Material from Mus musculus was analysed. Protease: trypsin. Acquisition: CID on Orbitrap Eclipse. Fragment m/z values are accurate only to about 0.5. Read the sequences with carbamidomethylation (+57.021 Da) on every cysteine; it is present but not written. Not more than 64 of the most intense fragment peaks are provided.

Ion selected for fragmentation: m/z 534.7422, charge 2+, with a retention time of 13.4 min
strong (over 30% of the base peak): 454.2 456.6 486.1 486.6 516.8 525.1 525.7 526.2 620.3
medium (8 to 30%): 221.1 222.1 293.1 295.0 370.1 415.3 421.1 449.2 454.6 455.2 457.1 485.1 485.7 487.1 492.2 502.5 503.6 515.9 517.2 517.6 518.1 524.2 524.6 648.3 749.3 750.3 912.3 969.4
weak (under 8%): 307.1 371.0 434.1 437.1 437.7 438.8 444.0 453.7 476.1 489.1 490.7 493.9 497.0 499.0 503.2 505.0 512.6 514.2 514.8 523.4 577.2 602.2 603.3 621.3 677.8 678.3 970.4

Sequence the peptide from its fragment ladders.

With a charge of 2+, the precursor at m/z 534.7422 amounts to 1067.470 Da as a neutral molecule.

Beginning at water plus a proton (19.018), read the y ions from the C-terminus:
y2 307.1: +288.1 = perhaps C(+57.02) + K/Q (order unknown)
y3 421.1: +114.0 = N
y4 492.2: +71.1 = A
y5 620.3: +128.1 = K/Q
y6 749.3: +129.0 = E
y7 912.3: +163.0 = Y
y8 969.4: +57.1 = G
Going from the last y ion to the whole peptide (MH+): 99.1 = V

b ladder (N-terminus first), start = proton (1.007):
b(n) 449.2: +448.2 = a gap (residues unknown)
b(n) 577.2: +128.0 = K/Q
b(n) 648.3: +71.1 = A
Last b ion to MH+ minus water: 402.2 = a gap (residues unknown)

These steps get as far as VGYE(K/Q)AN<gap 288.1>, leaving the gaps open.

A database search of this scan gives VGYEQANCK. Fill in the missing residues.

288.1 Da is C(+57.02)K, whose residues add up to 288.126.
Total: 1067.471 Da calculated, 1067.470 Da from the precursor.

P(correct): 99%
Assignments:
mz,ion
525.7,precursor-H2O²⁺
456.6,y7²⁺
620.3,y5
492.2,y4
485.7,y8²⁺
749.3,y6
449.2,b4
421.1,y3
912.3,y7
648.3,b6
969.4,y8
750.3,y6 13C
621.3,y5 13C
577.2,b5
307.1,y2
602.2,y5-H2O
970.4,y8 13C